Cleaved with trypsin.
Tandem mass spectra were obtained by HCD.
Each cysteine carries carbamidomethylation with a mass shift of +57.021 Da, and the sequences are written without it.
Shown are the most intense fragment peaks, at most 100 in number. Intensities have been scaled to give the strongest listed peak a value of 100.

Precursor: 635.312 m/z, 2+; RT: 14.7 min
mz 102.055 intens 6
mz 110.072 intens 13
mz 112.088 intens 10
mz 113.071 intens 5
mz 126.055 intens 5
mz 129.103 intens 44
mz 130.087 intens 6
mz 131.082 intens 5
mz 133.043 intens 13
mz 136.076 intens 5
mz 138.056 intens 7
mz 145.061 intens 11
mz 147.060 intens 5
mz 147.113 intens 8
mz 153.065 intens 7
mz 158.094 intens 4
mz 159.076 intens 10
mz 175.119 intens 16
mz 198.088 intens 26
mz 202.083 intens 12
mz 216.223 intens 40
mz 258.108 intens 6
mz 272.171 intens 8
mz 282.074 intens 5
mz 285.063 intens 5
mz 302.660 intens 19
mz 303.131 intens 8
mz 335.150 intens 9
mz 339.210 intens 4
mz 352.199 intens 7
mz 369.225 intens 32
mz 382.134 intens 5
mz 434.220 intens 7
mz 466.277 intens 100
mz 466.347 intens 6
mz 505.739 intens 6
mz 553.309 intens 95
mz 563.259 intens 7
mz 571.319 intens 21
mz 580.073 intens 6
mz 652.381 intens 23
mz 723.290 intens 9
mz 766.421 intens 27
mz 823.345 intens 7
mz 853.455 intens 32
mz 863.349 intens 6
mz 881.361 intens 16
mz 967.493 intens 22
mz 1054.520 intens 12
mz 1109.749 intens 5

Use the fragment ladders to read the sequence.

The precursor is at m/z 635.312, its charge is 2+, and its neutral mass is 1268.609 Da.

From the C-terminus, the y series, with water plus one proton (19.018) as its origin:
y1 175.119: +156.101 = R
y2 272.171: +97.052 = P
y3 369.225: +97.054 = P
y4 466.277: +97.052 = P
y5 553.309: +87.032 = S
y6 652.381: +99.072 = V
y7 766.421: +114.040 = N
y8 853.455: +87.034 = S
y9 967.493: +114.038 = N
y10 1054.520: +87.027 = S
From the last y ion up to MH+: 215.10 = a mass that would fit N + T, or Q + S

The b ladder begins at 1.007 (a proton) and is read from the N-terminus:
b2 145.061: +144.054 = a mass that would fit G + S
b4 303.131: +158.070 = a mass that would fit A + S, or G + T

Across the two ladders, b 145.061 to the complement of y 1054.520: 71.04 = A

Sequence with mass gaps: <144.054>ASNSNVSPPPR.

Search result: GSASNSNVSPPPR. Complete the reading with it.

Gap 144.054 -> GS (144.053)
Calculated mass 1268.611 Da; observed 1268.609 Da.

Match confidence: 99%
Identified fragments: 112.088 is Imm-R-NH3, 131.082 is internal SA-CO, 145.061 is b2, 158.094 is y1-NH3, 159.076 is internal SA, 175.119 is y1, 198.088 is b3-H2O, 202.083 is internal SN, 272.171 is y2, 303.131 is b4, 352.199 is y3-NH3, 369.225 is y3, 466.277 is y4, 553.309 is y5, 652.381 is y6, 766.421 is y7, 853.455 is y8, 967.493 is y9, 1054.520 is y10